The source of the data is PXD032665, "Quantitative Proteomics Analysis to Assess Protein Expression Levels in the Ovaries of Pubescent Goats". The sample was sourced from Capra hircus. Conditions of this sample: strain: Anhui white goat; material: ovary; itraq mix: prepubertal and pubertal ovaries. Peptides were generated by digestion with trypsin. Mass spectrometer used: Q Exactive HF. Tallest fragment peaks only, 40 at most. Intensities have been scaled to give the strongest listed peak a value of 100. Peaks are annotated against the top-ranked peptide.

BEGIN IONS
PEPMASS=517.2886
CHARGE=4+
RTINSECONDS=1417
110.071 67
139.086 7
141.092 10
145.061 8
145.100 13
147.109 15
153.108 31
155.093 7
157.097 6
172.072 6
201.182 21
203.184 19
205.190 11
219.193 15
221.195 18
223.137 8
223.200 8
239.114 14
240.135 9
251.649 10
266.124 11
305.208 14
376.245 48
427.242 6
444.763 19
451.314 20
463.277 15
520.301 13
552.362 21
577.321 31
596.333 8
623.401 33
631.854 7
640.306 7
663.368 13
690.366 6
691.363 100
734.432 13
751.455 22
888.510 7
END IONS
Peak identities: imm. H at 110.071 | int. SG at 145.061 | int. GN at 172.072 | int. TH at 239.114 | int. HQ at 266.124 | whole tag at 305.208 | b1 at 376.245 | y5++ at 444.763 | y1 at 451.314 | b2 at 463.277 | b3 at 520.301 | y2 at 552.362 | b4 at 577.321 | y8++ at 596.333 | y3 at 623.401 | y9++ at 631.854 | a5 at 663.368 | b5 at 691.363 | y4-NH3 at 734.432 | y4 at 751.455 | y5 at 888.510
Assignment: (itraq8)-ASGGNIATTTHQATK(itraq8) - 99%
Chemical formula: C73[13C]14H148N26[15N]2O29 | Monoisotopic mass: 2065.1377 Da | Bonds covered: 12 of 14